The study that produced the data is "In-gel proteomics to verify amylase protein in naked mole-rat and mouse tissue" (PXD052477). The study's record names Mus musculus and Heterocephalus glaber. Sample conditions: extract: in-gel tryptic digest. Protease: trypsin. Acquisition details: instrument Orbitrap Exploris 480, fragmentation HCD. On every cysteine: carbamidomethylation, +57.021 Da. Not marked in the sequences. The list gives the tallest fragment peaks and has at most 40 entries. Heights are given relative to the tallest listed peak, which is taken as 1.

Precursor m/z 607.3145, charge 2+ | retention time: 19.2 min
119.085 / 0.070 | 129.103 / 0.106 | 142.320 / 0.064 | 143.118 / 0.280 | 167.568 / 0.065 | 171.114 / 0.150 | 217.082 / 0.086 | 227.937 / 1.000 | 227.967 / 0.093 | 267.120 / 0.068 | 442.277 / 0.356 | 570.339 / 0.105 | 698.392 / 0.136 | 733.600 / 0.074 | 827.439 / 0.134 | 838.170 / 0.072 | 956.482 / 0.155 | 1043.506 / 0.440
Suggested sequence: AVSEEQQPGLR
Reliability: 99%
Mods: none | Chemical formula: C50H84N16O19 | Monoisotopic mass: 1212.6099 Da | Intensity explained: 53% | Bonds covered: 6 of 10 | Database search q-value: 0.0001 | Neutral mass: 1212.614 Da
Peaks accounted for: 143.118 a2, 171.114 b2, 217.082 internal-SE, 442.277 y4, 570.339 y5, 698.392 y6, 827.439 y7, 956.482 y8, 1043.506 y9